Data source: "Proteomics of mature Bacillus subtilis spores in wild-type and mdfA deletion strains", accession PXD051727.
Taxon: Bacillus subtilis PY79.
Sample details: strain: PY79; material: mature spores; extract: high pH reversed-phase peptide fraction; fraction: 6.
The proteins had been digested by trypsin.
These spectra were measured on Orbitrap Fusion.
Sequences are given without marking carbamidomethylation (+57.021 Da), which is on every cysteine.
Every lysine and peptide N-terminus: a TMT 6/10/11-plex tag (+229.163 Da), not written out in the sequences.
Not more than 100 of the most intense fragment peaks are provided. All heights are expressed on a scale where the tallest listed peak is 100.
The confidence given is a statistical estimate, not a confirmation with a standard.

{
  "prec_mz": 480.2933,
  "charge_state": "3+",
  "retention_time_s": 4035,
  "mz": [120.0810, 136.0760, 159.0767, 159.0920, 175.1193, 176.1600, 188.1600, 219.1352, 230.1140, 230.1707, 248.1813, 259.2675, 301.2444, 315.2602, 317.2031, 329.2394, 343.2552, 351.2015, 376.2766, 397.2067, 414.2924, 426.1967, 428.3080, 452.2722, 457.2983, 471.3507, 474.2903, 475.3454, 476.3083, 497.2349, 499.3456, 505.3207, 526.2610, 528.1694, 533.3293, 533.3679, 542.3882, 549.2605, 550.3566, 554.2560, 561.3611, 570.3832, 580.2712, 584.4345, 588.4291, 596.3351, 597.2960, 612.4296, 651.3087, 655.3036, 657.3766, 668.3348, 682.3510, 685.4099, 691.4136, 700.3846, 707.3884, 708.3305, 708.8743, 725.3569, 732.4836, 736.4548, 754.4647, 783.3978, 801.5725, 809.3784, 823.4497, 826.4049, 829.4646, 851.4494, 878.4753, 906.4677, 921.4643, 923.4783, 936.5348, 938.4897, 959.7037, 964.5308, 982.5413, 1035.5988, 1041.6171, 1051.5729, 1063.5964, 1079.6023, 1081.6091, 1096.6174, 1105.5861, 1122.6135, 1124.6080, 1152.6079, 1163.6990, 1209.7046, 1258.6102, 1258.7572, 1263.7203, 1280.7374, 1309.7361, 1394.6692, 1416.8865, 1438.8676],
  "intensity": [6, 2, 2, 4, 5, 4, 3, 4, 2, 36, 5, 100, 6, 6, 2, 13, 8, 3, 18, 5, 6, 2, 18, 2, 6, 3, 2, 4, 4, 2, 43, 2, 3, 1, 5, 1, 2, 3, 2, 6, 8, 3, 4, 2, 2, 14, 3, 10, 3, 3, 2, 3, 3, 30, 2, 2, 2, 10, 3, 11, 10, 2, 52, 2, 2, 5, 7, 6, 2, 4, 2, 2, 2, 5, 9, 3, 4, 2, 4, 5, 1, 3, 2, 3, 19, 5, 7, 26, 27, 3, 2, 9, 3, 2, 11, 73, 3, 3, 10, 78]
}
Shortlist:
#1 LNLDGSLVK and a sodium ion in place of a proton (+21.982 Da), position not fixed by the fragments [tentative]
Neutral mass: 1437.858 Da
Labelled peaks: 376.2766 -> y1, 475.3454 -> y2, 588.4291 -> y3, 732.4836 -> y5, 1096.6174 -> y8, 343.2552 -> b1, 457.2983 -> b2, 570.3832 -> b3, 707.3884 -> b4, 851.4494 -> b6, 964.5308 -> b7, 1063.5964 -> b8, 1079.6023 -> y8-NH3, 315.2602 -> a1, 542.3882 -> a3, 823.4497 -> a6, 936.5348 -> a7, 1035.5988 -> a8, 474.2903 -> precursor-H2O^3, 1438.8676 -> precursor, 230.1707 -> tag ion